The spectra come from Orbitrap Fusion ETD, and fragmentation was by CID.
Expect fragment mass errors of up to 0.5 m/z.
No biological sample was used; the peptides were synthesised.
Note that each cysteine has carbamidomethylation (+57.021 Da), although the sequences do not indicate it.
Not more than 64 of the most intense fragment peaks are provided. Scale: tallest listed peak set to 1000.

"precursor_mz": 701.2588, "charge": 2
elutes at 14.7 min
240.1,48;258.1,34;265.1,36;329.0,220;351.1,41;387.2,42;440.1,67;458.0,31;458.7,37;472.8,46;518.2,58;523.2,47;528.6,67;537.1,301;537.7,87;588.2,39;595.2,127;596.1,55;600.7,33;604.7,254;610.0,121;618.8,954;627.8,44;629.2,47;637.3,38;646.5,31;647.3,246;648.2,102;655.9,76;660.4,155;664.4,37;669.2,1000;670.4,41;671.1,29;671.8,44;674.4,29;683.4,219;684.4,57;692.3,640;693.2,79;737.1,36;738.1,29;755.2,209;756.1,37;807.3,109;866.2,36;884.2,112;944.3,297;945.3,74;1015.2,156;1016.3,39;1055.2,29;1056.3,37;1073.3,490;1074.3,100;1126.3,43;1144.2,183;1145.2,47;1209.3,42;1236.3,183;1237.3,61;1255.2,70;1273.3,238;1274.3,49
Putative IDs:
1. KEEMECHEYM[Oxidation] - very high, 99%
Mass error: -1.2 ppm
Explained intensity: 67%
Stretches of unproven order: none
Matched peaks: b9²⁺ = 618.8; prec-H2O²⁺ = 692.3; b8 = 1073.3; b8²⁺ = 537.1; b7 = 944.3; b5 = 647.3; y9 = 1273.3; y2 = 329.0; y5 = 755.2; y8 = 1144.2; b9 = 1236.3; y7 = 1015.2; y4 = 595.2; y6 = 884.2; b6 = 807.3; b5+i = 648.2; b8+i = 1074.3; b7+i = 945.3; y9-H2O = 1255.2; y3-H2O = 440.1; b9+i = 1237.3; b4 = 518.2; y4+i = 596.1; y9+i = 1274.3; b2-H2O = 240.1; y8+i = 1145.2; b5-H2O = 629.2; y8-H2O = 1126.3; b3 = 387.2; y7+i = 1016.3; b8-NH3 = 1056.3; y5+i = 756.1; y6-H2O = 866.2; y5-H2O = 737.1; b2 = 258.1; y3 = 458.0; b8-H2O = 1055.2